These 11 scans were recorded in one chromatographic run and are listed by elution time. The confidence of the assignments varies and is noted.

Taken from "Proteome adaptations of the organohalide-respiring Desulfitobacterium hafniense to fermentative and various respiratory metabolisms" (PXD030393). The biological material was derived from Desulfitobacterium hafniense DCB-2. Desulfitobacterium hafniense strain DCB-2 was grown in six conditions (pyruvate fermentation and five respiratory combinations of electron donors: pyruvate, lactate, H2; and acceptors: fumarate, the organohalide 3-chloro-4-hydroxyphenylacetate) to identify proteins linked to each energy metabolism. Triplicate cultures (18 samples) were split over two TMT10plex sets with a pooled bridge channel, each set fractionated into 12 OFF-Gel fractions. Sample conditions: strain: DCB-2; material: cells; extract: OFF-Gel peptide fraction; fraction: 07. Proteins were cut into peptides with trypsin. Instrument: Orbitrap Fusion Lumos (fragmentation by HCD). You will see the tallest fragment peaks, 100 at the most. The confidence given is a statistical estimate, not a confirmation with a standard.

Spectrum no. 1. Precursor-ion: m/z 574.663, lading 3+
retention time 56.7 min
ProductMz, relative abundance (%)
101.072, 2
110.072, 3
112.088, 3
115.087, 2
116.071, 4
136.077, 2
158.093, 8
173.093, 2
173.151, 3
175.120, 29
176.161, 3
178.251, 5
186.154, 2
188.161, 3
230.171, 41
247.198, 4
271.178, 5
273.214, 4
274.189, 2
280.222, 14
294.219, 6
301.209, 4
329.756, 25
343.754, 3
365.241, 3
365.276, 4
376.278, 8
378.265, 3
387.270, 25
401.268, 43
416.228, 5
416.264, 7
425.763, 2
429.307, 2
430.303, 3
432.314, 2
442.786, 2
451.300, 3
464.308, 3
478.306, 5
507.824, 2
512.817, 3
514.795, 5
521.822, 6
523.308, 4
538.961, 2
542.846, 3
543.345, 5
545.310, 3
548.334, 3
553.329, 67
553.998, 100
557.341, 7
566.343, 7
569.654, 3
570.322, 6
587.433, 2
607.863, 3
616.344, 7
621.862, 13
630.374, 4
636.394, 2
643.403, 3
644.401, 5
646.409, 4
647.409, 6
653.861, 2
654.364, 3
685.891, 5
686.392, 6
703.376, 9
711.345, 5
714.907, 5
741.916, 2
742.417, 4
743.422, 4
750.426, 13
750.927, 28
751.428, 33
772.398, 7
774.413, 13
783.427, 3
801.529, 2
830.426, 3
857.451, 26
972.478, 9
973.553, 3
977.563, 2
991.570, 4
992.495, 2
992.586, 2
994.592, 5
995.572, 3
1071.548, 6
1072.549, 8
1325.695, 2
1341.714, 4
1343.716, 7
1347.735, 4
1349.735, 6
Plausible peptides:
1. [TMT6plex]-K[TMT6plex]VDM[Oxidation]ASAEQIR | 99%
Modified residues: a TMT 6/10/11-plex tag on the N-terminus, a TMT 6/10/11-plex tag on K1 and oxidation on M4
Molecular formula: C67[13C]8H130N18[15N]2O23S
Monoisotopic mass: 1720.9548 Da
Share of listed intensity explained: 37%
From protein: CheC, inhibitor of MCP methylation / FliN fusion protein (Dhaf_4142, B8FTQ8)
Residues: 70-80
Organism: Desulfitobacterium hafniense
Observed mass: 1720.967 Da
Peak identities: Q immonium at 101.072, R-NH3 immonium at 112.088, y_1-NH3 at 158.093, y_1 at 175.120, intact tag at 230.171, y_2-NH3 at 271.178, b_1^2 at 294.219, b_2^2 at 343.754, b_3^2 at 401.268, y_3 at 416.264, y_4 at 545.310, prec-CH4SO^3 at 553.329, b_1 at 587.433, y_5 at 616.344, b_8^2 at 653.861, b_8^2 M+1 at 654.364, y_6 at 703.376, y_7 at 774.413, b_3 at 801.529, y_8-CH4SO at 857.451, y_9-CH4SO at 972.478, y_10-CH4SO at 1071.548, y_10-CH4SO M+1 at 1072.549

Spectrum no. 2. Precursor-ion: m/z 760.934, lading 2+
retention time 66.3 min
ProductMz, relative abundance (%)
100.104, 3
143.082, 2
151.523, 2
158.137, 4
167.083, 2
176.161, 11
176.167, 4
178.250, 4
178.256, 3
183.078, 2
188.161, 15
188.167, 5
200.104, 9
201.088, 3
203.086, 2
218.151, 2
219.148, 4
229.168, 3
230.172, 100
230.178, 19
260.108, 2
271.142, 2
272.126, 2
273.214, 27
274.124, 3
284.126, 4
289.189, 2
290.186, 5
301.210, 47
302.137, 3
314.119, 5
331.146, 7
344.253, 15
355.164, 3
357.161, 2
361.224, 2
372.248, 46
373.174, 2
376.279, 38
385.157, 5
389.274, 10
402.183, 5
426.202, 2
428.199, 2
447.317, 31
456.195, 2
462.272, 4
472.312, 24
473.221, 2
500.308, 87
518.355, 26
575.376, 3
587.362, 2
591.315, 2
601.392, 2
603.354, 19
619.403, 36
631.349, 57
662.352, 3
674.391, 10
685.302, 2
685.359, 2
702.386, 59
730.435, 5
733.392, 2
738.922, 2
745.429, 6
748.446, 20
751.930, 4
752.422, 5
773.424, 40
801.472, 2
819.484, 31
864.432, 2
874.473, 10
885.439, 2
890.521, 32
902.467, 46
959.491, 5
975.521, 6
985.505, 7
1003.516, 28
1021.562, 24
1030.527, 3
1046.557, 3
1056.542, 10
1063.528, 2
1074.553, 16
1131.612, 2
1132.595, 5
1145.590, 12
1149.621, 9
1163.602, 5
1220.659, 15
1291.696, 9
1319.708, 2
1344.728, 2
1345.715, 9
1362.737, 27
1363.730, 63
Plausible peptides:
1. [TMT6plex]-AAQMAAETAAK[TMT6plex] | 99%
Modified residues: a TMT 6/10/11-plex tag on the N-terminus and a TMT 6/10/11-plex tag on K11
Molecular formula: C59[13C]8H115N15[15N]2O20S
Monoisotopic mass: 1519.8434 Da
Share of listed intensity explained: 79%
From protein: Small ribosomal subunit protein uS11 (rpsK, B8G1Z2)
Residues: 62-72
Organism: Desulfitobacterium hafniense
Observed mass: 1519.853 Da
Peak identities: internal AA at 143.082, internal AE-H2O at 183.078, internal AQ at 200.104, internal AE at 201.088, internal MA at 203.086, intact tag at 230.172, internal QM at 260.108, internal AAE at 272.126, a_1 at 273.214, internal MAA at 274.124, internal AET-H2O at 284.126, b_1 at 301.210, internal AET at 302.137, internal AQM at 331.146, a_2 at 344.253, b_2 at 372.248, internal AAET at 373.174, y_1 at 376.279, internal AQMA at 402.183, y_2 at 447.317, a_3 at 472.312, b_3 at 500.308, y_3 at 518.355, y_4-H2O at 601.392, a_4 at 603.354, y_4 at 619.403, b_4 at 631.349, a_5 at 674.391, b_5-NH3 at 685.359, b_5 at 702.386, y_5-H2O at 730.435, a_6 at 745.429, y_5 at 748.446, prec-H2O^2 at 751.930, prec-NH3^2 at 752.422, b_6 at 773.424, y_6-H2O at 801.472, y_6 at 819.484, a_7 at 874.473, b_7-NH3 at 885.439, y_7 at 890.521, b_7 at 902.467, a_8 at 975.521, b_8-H2O at 985.505, b_8 at 1003.516, y_8 at 1021.562, a_9 at 1046.557, b_9-H2O at 1056.542, b_9 at 1074.553, y_9-H2O at 1131.612, y_9-NH3 at 1132.595, b_10 at 1145.590, y_9 at 1149.621, y_10 at 1220.659

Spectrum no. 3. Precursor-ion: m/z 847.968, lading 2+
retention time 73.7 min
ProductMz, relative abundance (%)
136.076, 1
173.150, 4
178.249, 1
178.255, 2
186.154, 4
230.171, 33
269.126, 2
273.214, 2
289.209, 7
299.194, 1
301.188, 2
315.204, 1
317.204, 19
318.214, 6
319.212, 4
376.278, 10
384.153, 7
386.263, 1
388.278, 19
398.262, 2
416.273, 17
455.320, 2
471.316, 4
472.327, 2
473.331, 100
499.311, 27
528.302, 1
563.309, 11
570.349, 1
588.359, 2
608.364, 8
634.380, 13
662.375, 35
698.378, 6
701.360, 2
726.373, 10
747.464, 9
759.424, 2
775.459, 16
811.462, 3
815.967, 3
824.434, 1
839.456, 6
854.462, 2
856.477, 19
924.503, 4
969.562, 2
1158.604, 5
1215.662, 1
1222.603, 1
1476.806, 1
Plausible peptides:
1. [TMT6plex]-SVM[Oxidation]YIPGNN[Deamidated]PK[TMT6plex] | 99%
Modified residues: a TMT 6/10/11-plex tag on the N-terminus, oxidation on M3, deamidation on N9 and a TMT 6/10/11-plex tag on K11
Molecular formula: C70[13C]8H125N15[15N]2O22S
Monoisotopic mass: 1693.9115 Da
Share of listed intensity explained: 83%
From protein: Citryl-CoA lyase (Dhaf_3086, B8G048)
Residues: 6-16
Organism: Desulfitobacterium hafniense
Observed mass: 1693.921 Da
Peak identities: Y immonium at 136.076, intact tag at 230.171, internal PGN at 269.126, a_1 at 289.209, b_1 at 317.204, y_1 at 376.278, internal PGNN[Deamidated] at 384.153, a_2 at 388.278, b_2-H2O at 398.262, b_2 at 416.273, y_2-H2O at 455.320, y_2 at 473.331, b_3-CH4SO at 499.311, b_3 at 563.309, y_3-H2O at 570.349, y_3 at 588.359, b_4-CH4SO at 662.375, a_4 at 698.378, b_4 at 726.373, y_5 at 759.424, b_5-CH4SO at 775.459, a_5 at 811.462, prec-CH4SO^2 at 815.967, b_5 at 839.456, y_6 at 856.477, y_7 at 969.562, b_9-CH4SO at 1158.604, y_9-CH4SO at 1215.662, b_9 at 1222.603

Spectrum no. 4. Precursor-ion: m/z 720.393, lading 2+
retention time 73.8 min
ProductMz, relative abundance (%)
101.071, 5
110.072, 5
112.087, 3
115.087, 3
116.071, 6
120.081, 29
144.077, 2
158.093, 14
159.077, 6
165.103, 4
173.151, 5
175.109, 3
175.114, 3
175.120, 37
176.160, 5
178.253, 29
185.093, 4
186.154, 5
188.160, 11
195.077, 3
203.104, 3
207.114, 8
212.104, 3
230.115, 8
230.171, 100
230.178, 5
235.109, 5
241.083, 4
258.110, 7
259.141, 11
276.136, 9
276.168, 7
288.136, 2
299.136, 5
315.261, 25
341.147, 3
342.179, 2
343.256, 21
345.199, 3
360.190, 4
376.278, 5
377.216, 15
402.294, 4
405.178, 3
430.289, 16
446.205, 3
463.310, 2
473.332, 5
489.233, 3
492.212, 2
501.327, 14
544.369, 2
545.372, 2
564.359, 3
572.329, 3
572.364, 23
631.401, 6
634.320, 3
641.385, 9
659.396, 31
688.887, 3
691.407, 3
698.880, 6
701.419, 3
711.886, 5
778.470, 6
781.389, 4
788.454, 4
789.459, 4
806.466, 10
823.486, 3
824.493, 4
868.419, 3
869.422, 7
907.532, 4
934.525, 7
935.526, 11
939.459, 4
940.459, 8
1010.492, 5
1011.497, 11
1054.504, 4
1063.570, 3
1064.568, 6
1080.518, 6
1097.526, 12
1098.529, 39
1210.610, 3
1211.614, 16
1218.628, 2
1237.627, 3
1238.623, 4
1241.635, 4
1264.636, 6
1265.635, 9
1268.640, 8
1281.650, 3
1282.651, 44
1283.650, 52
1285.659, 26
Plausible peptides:
1. [TMT6plex]-LSAASFQETTR | 99%
Modified residues: a TMT 6/10/11-plex tag on the N-terminus
Molecular formula: C59[13C]4H103N16[15N]O21
Monoisotopic mass: 1438.7619 Da
Share of listed intensity explained: 49%
From protein: DNA-directed RNA polymerase subunit beta' (rpoC, Q250N9)
Residues: 1094-1104
Organism: Desulfitobacterium hafniense
Observed mass: 1438.771 Da
Peak identities: Q immonium at 101.071, R-NH3 immonium at 112.087, F immonium at 120.081, y_1-NH3 at 158.093, y_1 at 175.120, internal SAA-H2O at 212.104, internal SAA at 230.115, intact tag at 230.171, y_2-NH3 at 259.141, y_2 at 276.168, a_1 at 315.261, b_1 at 343.256, y_3-NH3 at 360.190, y_3 at 377.216, a_2 at 402.294, internal FQE at 405.178, b_2 at 430.289, a_3 at 473.332, y_4-NH3 at 489.233, internal SFQE at 492.212, b_3 at 501.327, a_4 at 544.369, b_4 at 572.364, a_5 at 631.401, y_5 at 634.320, b_5-H2O at 641.385, b_5 at 659.396, a_6 at 778.470, y_6 at 781.389, b_6-H2O at 788.454, b_6 at 806.466, y_7 at 868.419, b_7 at 934.525, y_8 at 939.459, y_9 at 1010.492, b_8 at 1063.570, y_10 at 1097.526

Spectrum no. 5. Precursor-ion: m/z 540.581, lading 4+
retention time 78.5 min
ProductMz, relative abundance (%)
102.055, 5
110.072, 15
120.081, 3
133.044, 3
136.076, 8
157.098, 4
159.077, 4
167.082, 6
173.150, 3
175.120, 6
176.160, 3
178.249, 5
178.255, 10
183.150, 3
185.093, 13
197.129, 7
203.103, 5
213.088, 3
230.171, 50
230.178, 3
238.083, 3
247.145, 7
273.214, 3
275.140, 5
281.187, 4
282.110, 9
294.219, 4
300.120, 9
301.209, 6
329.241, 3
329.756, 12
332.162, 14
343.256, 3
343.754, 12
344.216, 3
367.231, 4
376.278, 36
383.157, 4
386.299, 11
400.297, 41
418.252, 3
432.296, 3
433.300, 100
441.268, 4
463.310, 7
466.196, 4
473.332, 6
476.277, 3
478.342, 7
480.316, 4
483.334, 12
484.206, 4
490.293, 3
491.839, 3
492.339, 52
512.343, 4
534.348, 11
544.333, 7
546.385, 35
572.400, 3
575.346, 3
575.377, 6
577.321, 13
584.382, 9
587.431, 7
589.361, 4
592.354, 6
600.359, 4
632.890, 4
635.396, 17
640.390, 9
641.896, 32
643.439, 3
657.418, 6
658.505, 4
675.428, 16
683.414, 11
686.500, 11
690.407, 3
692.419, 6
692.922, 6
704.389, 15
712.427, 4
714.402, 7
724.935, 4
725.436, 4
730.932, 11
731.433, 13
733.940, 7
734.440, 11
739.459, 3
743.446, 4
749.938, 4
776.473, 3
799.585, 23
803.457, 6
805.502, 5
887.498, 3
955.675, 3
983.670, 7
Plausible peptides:
1. [TMT6plex]-K[TMT6plex]VIPSPSDTTEIGK[TMT6plex] | 99%
Modified residues: a TMT 6/10/11-plex tag on the N-terminus, a TMT 6/10/11-plex tag on K1 and a TMT 6/10/11-plex tag on K14
Molecular formula: C88[13C]12H170N19[15N]3O29
Monoisotopic mass: 2158.2818 Da
Share of listed intensity explained: 60%
From protein: tryptophan synthase (Dhaf_0861, B8FX38)
Residues: 183-196
Organism: Desulfitobacterium hafniense
Observed mass: 2158.295 Da
Peak identities: E immonium at 102.055, internal PS-CO at 157.098, internal PS-H2O at 167.082, internal PS at 185.093, internal TT at 203.103, intact tag at 230.171, internal PSD-H2O at 282.110, b_1^2 at 294.219, internal PSD at 300.120, b_2^2 at 343.754, y_1 at 376.278, b_3^2 at 400.297, y_2 at 433.300, b_5-H2O^2 at 483.334, internal PSPSD at 484.206, b_5^2 at 492.339, y_3 at 546.385, b_7-H2O^2 at 575.377, b_7^2 at 584.382, b_1 at 587.431, b_8-H2O^2 at 632.890, b_8^2 at 641.896, y_4-H2O at 657.418, a_2 at 658.505, y_4 at 675.428, b_9-H2O^2 at 683.414, b_2 at 686.500, b_9^2 at 692.419, b_9^2 M+1 at 692.922, b_10-H2O^2 at 733.940, b_10-H2O^2 M+1 at 734.440, y_5 at 776.473, b_3 at 799.585, a_5 at 955.675, b_5 at 983.670

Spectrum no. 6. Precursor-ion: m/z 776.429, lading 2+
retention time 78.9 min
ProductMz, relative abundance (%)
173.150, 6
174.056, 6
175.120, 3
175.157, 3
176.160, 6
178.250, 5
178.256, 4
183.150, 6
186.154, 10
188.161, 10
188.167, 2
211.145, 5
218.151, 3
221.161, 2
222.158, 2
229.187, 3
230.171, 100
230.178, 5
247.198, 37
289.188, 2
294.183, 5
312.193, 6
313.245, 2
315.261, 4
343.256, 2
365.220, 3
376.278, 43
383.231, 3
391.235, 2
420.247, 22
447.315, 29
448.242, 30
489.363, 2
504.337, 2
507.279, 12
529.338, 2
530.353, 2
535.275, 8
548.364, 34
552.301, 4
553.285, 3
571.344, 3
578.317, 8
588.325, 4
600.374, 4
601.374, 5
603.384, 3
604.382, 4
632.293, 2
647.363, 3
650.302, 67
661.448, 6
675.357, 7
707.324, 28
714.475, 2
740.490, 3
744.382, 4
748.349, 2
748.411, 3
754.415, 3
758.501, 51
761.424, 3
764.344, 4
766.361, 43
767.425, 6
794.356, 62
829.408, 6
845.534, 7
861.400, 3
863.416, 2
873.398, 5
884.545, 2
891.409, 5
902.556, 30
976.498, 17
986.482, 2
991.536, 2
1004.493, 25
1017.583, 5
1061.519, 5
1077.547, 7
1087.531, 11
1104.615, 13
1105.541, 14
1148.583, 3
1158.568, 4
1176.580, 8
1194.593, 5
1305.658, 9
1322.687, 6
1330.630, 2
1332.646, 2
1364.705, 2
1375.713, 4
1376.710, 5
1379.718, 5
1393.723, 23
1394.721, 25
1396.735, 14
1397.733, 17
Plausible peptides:
1. [TMT6plex]-W[Dioxidation]SDGSPLTAK[TMT6plex] | 90%
Modified residues: a TMT 6/10/11-plex tag on the N-terminus, dioxidation on W1 and a TMT 6/10/11-plex tag on K10
Molecular formula: C63[13C]8H112N14[15N]2O22
Monoisotopic mass: 1550.8346 Da
Share of listed intensity explained: 69%
From protein: Extracellular solute-binding protein family 5 (Dhaf_3016, B8FZX8)
Residues: 108-117
Organism: Desulfitobacterium hafniense
Observed mass: 1550.843 Da
Peak identities: internal PL-CO at 183.150, internal PL at 211.145, intact tag at 230.171, internal PLT-H2O at 294.183, internal PLT at 312.193, y_1 at 376.278, internal PLTA at 383.231, a_1 at 420.247, y_2 at 447.315, b_1 at 448.242, a_2 at 507.279, y_3-H2O at 530.353, b_2 at 535.275, y_3 at 548.364, b_3-H2O at 632.293, b_3 at 650.302, y_4 at 661.448, b_4 at 707.324, y_5-H2O at 740.490, y_5 at 758.501, a_5 at 766.361, prec-H2O^2 at 767.425, b_5 at 794.356, y_6 at 845.534, a_6 at 863.416, b_6-H2O at 873.398, y_7-H2O at 884.545, b_6 at 891.409, y_7 at 902.556, a_7 at 976.498, b_7-H2O at 986.482, b_7 at 1004.493, y_8 at 1017.583, a_8 at 1077.547, b_8-H2O at 1087.531, y_9 at 1104.615, b_8 at 1105.541, a_9 at 1148.583, b_9-H2O at 1158.568, b_9 at 1176.580

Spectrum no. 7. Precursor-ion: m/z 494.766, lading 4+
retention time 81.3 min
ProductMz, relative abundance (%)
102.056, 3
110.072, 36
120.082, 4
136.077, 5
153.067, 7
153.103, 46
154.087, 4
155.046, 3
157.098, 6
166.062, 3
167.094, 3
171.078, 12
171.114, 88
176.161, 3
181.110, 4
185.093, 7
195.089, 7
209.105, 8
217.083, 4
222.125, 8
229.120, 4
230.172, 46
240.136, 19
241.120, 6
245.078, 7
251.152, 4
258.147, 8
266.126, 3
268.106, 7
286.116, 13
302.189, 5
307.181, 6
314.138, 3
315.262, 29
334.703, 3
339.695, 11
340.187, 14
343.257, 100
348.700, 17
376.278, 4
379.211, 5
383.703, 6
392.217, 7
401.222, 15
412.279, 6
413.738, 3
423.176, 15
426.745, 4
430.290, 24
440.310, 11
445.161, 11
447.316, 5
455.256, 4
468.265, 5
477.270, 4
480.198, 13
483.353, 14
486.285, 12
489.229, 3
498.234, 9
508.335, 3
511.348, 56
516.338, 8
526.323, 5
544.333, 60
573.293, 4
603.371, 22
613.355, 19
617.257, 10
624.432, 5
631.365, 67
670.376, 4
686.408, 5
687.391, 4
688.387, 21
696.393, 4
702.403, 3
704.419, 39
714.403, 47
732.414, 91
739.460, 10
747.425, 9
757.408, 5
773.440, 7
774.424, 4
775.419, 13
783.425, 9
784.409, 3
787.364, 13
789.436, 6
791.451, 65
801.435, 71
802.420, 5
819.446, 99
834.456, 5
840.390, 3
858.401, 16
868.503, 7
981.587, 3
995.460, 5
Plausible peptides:
1. [TMT6plex]-LPALDEIHAGLHGHGGH[Oxidation] | 70%
2. anything else | 30%
Observed mass: 1975.035 Da
Peak identities: E immonium at 102.056, H immonium at 110.072, intact tag at 230.172, internal HAG at 266.126, y_3-H2O at 268.106, y_3 at 286.116, a_1 at 315.262, b_1 at 343.257, internal IHAG at 379.211, y_4 at 423.176, b_2 at 440.310, y_5 at 480.198, a_3 at 483.353, y_10^2 at 498.234, b_3 at 511.348, y_6 at 617.257, b_4 at 624.432, b_5 at 739.460, y_8 at 787.364, y_9 at 858.401, b_6 at 868.503, b_7 at 981.587, y_10 at 995.460

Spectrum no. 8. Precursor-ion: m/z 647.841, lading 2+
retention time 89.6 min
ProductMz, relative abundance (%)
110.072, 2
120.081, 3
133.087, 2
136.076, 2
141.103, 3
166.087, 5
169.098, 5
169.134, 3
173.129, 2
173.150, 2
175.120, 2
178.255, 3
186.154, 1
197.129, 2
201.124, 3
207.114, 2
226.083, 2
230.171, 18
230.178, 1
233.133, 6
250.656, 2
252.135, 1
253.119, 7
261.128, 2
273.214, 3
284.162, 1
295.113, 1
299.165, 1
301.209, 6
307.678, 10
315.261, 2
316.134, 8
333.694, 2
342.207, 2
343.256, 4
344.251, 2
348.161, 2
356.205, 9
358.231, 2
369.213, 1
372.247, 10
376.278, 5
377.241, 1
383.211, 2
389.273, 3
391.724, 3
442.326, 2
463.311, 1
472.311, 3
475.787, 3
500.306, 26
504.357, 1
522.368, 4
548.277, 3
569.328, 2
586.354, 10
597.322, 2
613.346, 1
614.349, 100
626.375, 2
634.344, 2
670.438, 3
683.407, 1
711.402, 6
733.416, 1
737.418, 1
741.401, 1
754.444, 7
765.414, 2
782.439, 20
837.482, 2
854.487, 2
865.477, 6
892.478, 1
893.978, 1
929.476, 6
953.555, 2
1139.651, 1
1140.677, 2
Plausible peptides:
1. [TMT6plex]-AAQNPAM[Oxidation]ISF | 99%
Modified residues: a TMT 6/10/11-plex tag on the N-terminus and oxidation on M7
Molecular formula: C54[13C]4H92N13[15N]O17S
Monoisotopic mass: 1293.6590 Da
Share of listed intensity explained: 70%
From protein: Putative transcriptional regulator, GntR family (Dhaf_3288, B8G2F6)
Residues: 21-30
Organism: Desulfitobacterium hafniense
Observed mass: 1293.667 Da
Peak identities: F immonium at 120.081, internal PA-CO at 141.103, y_1 at 166.087, internal PA at 169.098, internal IS-CO at 173.129, internal IS at 201.124, intact tag at 230.171, internal M[Oxidation]I-CO at 233.133, y_2 at 253.119, internal M[Oxidation]I at 261.128, a_1 at 273.214, b_1 at 301.209, internal PAM[Oxidation] at 316.134, a_2 at 344.251, internal M[Oxidation]IS at 348.161, b_2 at 372.247, a_3 at 472.311, b_3 at 500.306, a_4 at 586.354, b_4-NH3 at 597.322, b_4 at 614.349, a_5 at 683.407, b_5 at 711.402, a_6 at 754.444, b_6-NH3 at 765.414, b_6 at 782.439, b_7-CH4SO at 865.477, b_7 at 929.476

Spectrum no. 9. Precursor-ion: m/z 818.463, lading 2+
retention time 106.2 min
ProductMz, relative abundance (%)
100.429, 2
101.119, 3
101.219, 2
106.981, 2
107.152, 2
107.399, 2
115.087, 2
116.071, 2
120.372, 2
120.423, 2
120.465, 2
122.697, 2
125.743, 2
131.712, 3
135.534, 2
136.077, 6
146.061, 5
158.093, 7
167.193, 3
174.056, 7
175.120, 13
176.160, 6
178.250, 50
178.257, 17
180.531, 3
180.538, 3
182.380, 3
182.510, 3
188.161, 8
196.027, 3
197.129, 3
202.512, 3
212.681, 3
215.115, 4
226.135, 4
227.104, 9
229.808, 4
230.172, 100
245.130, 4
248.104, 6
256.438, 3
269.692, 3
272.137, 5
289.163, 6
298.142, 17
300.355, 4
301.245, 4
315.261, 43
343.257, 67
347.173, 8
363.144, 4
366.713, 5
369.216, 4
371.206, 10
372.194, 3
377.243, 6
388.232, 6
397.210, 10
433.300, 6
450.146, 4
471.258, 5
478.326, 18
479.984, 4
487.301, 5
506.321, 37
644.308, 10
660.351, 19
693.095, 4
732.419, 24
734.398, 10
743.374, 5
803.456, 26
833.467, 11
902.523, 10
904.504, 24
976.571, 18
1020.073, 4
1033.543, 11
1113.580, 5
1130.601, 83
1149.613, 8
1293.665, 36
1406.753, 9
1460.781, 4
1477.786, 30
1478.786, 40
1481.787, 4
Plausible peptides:
1. [TMT6plex]-LYPEAVGW[Trp->Kynurenin]VVGGR | 90%
Modified residues: a TMT 6/10/11-plex tag on the N-terminus and oxidation to kynurenine on W8
Molecular formula: C73[13C]4H119N18[15N]O20
Monoisotopic mass: 1634.8983 Da
Share of listed intensity explained: 66%
From protein: Phosphoribosylglycinamide formyltransferase (purN, B8FP04)
Residues: 177-189
Organism: Desulfitobacterium hafniense
Observed mass: 1634.911 Da
Peak identities: Y immonium at 136.077, y_1-NH3 at 158.093, y_1 at 175.120, y_2-NH3 at 215.115, internal PE at 227.104, intact tag at 230.172, internal GW[Trp->Kynurenin] at 248.104, y_3-NH3 at 272.137, y_3 at 289.163, internal PEA at 298.142, a_1 at 315.261, b_1 at 343.257, internal VGW[Trp->Kynurenin] at 347.173, y_4-NH3 at 371.206, y_4 at 388.232, internal PEAV at 397.210, a_2 at 478.326, y_5 at 487.301, b_2 at 506.321, internal PEAVGW[Trp->Kynurenin] at 644.308, y_6-NH3 at 660.351, b_4 at 732.419, y_7 at 734.398, b_5 at 803.456, y_8 at 833.467, b_6 at 902.523, y_9 at 904.504, y_10 at 1033.543, y_11-NH3 at 1113.580, y_11 at 1130.601, b_8 at 1149.613, y_12 at 1293.665

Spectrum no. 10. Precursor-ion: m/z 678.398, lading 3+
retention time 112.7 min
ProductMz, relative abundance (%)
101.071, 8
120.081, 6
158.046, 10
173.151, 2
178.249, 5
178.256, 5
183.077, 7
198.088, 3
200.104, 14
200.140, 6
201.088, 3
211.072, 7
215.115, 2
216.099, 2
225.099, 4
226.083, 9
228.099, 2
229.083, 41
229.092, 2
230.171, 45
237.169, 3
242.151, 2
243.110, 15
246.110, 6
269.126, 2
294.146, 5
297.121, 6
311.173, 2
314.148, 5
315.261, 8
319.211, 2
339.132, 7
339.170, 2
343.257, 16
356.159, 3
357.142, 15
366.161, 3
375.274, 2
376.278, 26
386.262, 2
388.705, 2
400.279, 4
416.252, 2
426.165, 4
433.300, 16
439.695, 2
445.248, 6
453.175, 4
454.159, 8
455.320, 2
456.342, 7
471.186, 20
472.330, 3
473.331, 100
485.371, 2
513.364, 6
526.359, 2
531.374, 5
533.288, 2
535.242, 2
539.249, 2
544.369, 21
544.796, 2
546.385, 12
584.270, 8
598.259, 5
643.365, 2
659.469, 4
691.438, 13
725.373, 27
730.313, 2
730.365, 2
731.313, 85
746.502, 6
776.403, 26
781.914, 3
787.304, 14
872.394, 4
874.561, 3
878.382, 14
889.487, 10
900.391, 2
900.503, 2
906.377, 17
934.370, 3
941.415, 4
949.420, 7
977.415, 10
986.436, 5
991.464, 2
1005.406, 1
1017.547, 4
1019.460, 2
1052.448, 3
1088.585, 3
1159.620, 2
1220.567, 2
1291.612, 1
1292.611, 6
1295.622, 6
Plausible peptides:
1. [TMT6plex]-SSSADVLQAAQSLIGK[TMT6plex] | 90%
Modified residues: a TMT 6/10/11-plex tag on the N-terminus and a TMT 6/10/11-plex tag on K16
Molecular formula: C82[13C]8H155N21[15N]2O29
Monoisotopic mass: 2032.1570 Da
Share of listed intensity explained: 19%
From protein: ABC transporter substrate-binding protein (Dhaf_2828, B8FXD3)
Residues: 218-233
Organism: Desulfitobacterium hafniense
Observed mass: 2032.172 Da
Peak identities: Q immonium at 101.071, intact tag at 230.171, y_1 at 376.278, y_2 at 433.300, y_3 at 546.385, y_4 at 659.469, y_5 at 746.502, b_6 at 776.403, y_6 at 874.561, b_7 at 889.487, b_8 at 1017.547, b_9 at 1088.585, b_10 at 1159.620

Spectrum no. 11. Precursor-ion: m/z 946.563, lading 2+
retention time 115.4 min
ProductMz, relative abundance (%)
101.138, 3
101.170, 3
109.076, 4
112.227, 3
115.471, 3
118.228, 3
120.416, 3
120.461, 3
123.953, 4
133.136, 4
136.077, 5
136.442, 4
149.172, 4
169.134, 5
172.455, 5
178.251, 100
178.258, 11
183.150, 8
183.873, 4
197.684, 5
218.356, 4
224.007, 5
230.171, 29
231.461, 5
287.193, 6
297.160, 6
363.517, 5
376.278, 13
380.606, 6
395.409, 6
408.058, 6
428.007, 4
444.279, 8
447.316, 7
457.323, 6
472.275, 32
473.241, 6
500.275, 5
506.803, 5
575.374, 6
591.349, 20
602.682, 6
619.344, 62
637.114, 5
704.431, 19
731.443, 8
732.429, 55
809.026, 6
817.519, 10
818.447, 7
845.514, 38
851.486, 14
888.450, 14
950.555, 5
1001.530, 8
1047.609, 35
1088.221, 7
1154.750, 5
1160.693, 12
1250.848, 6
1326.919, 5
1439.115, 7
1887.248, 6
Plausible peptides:
1. [TMT6plex]-GGGAFILPVFQ[Deamidated]QAK[TMT6plex] | 98%
Modified residues: a TMT 6/10/11-plex tag on the N-terminus, deamidation on Q11 and a TMT 6/10/11-plex tag on K14
Molecular formula: C84[13C]8H144N18[15N]2O22
Monoisotopic mass: 1891.0973 Da
Share of listed intensity explained: 53%
From protein: Band 7 protein (Dhaf_3314, B8G2I2)
Residues: 61-74
Organism: Desulfitobacterium hafniense
Observed mass: 1891.111 Da
Peak identities: intact tag at 230.171, b_1 at 287.193, y_1 at 376.278, a_4 at 444.279, y_2 at 447.316, b_4 at 472.275, internal PVFQ[Deamidated] at 473.241, y_3 at 575.374, a_5 at 591.349, b_5 at 619.344, a_6 at 704.431, b_6 at 732.429, a_7 at 817.519, b_7 at 845.514, y_5 at 851.486, y_6 at 950.555, y_7 at 1047.609, y_8 at 1160.693